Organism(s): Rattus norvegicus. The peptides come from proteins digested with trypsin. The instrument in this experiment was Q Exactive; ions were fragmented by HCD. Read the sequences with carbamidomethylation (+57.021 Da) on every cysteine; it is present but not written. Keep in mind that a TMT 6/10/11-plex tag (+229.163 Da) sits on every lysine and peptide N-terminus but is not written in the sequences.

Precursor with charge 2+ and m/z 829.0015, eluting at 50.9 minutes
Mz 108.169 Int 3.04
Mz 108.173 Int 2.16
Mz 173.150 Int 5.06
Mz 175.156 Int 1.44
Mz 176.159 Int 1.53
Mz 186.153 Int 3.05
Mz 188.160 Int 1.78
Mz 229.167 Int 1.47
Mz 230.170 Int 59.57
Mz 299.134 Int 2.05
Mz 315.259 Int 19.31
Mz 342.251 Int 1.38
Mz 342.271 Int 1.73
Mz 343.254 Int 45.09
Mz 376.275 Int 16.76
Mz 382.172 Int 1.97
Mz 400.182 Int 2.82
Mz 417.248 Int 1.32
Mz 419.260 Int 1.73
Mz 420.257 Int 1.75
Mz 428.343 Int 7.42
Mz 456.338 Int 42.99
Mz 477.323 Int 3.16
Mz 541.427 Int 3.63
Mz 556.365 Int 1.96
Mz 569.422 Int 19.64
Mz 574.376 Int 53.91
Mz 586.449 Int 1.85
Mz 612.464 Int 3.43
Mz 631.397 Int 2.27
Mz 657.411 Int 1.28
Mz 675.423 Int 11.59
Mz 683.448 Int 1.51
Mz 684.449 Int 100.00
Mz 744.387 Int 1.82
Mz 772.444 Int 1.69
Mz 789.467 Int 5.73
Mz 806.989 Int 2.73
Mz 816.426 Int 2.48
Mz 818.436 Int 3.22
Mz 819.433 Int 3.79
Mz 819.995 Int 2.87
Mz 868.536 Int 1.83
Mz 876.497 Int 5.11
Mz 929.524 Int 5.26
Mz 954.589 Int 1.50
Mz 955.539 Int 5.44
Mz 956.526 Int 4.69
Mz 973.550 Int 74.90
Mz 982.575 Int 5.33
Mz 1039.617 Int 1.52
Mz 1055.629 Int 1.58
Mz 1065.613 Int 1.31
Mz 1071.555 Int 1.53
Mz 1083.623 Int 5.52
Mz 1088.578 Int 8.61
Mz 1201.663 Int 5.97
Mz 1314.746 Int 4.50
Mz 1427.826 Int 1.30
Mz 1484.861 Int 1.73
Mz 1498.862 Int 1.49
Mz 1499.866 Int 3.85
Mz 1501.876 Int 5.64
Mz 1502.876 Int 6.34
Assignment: LLLDPSNTPTK (0.99)
Formula: C69[13C]8H131N15[15N]2O22
Mass error: +1.3 ppm
Bonds covered: 10 of 10
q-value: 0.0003
Residues the ladder does not order: none
Matched peaks: 230.170 tag ion | 299.134 internal-PSN | 315.259 a1 | 343.254 b1 | 376.275 y1 | 400.182 internal-PSNT | 428.343 a2 | 456.338 b2 | 477.323 y2 | 541.427 a3 | 556.365 y3-H2O | 569.422 b3 | 574.376 y3 | 657.411 y4-H2O | 675.423 y4 | 684.449 b4 | 772.444 y5-NH3 | 789.467 y5 | 819.995 precursor-H2O^2+ | 868.536 b6 | 876.497 y6 | 955.539 y7-H2O | 956.526 y7-NH3 | 973.550 y7 | 982.575 b7 | 1055.629 a8 | 1065.613 b8-H2O | 1071.555 y8-NH3 | 1083.623 b8 | 1088.578 y8 | 1201.663 y9 | 1314.746 y10